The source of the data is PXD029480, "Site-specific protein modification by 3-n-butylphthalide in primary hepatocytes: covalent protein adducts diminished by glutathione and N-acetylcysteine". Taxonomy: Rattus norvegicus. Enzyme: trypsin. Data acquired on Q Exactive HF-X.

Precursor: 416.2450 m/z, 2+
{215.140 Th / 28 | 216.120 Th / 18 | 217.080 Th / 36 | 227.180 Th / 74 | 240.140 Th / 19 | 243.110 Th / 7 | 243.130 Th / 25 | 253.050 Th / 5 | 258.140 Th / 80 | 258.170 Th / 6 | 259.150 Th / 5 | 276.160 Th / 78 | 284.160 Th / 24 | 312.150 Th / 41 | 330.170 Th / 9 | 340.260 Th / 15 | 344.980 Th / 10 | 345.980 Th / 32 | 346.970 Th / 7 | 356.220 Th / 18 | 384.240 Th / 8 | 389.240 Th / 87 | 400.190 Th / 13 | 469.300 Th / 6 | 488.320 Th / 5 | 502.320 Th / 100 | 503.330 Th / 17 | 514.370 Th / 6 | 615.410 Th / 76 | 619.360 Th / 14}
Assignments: 276.160 (y2+); 389.240 (y3+); 502.320 (y4+); 615.410 (y5+); 217.080 (b2+); 330.170 (b3+); 258.140 (y2-H2O+); 312.150 (b3-H2O+); 215.140 (internal TL); 340.260 (internal LLL); 356.220 (internal LLE); 469.300 (internal LLLE)
Assignment: DTLLLEK (90%)
Calculated mass: 830.4749 Da
Mass error: +0.6 ppm
Measured neutral mass: 830.475 Da
Peptide ends: one end was not made by the enzyme